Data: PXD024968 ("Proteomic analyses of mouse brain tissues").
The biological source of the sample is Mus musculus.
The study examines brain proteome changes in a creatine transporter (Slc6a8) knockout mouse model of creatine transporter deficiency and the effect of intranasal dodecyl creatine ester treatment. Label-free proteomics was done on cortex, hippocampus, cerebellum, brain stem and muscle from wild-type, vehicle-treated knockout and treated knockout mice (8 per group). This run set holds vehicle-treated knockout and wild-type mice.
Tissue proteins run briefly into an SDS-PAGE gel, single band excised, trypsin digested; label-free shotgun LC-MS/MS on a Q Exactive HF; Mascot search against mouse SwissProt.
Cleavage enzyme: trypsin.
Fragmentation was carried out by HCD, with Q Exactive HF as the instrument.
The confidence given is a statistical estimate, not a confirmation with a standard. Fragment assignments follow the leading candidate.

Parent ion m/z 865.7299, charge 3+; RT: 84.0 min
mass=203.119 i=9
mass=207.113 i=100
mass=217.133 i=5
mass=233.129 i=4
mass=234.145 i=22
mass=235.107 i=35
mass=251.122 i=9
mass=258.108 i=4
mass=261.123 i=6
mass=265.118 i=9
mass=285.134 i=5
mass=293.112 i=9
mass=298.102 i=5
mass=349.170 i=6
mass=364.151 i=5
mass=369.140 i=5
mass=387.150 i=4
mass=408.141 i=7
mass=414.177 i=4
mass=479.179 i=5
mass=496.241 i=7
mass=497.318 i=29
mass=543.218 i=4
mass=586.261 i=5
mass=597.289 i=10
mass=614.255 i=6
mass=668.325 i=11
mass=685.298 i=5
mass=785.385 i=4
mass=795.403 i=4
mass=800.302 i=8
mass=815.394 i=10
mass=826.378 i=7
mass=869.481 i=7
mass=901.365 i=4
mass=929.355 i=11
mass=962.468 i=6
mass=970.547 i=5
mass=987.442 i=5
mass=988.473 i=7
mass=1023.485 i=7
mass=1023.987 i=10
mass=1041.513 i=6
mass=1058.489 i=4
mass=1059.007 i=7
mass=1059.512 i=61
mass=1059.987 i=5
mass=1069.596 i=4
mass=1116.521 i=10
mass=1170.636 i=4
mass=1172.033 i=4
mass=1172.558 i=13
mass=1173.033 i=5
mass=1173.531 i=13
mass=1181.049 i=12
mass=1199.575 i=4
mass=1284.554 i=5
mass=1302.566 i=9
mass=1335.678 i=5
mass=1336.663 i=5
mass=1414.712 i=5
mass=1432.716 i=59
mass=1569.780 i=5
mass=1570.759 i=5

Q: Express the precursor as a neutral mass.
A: Neutral mass = 3 × (m/z − 1.00728) = 2594.168 Da.

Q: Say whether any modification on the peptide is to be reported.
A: None to report.

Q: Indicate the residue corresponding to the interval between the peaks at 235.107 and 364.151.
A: The separation is 129.044, consistent with glutamate (E) at residue mass 129.043.

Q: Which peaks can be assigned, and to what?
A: y2+ = 234.145; y3+ = 349.170; y4+ = 496.241; y5+ = 597.289; y6+ = 668.325; y7+ = 815.394; y8+ = 962.468; y9+ = 1059.512; y11+ = 1335.678; y12+ = 1432.716; y13+ = 1569.780; y13++ = 785.385; y17++ = 1023.485; y18++ = 1059.007; y19++ = 1116.521; y20++ = 1181.049; b2+ = 235.107; b3+ = 364.151; b4+ = 479.179; y9-H2O+ = 1041.513; y12-H2O+ = 1414.712; y20-H2O++ = 1172.033; a2+ = 207.113; internal PY-CO = 233.129; internal DAA = 258.108; internal PY = 261.123; internal YE-CO = 265.118; internal FH = 285.134; internal YE = 293.112; internal EDAA = 387.150; internal YED = 408.141; internal EFH = 414.177; internal EEFH = 543.218; y17++ 13C = 1023.987

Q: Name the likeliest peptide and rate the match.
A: AYEDAAEEFHPYIPFFATFDSK
Conf.: 0.99
Lower-ranked matches: nothing close

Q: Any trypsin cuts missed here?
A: Count: 0.

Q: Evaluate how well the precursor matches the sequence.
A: Using the theoretical m/z of 865.7287, one obtains an error of +1.4 ppm.

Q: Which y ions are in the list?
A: y2, y3, y4, y5, y6, y7, y8, y9, y11, y12, y13, y17, y18, y19 and y20.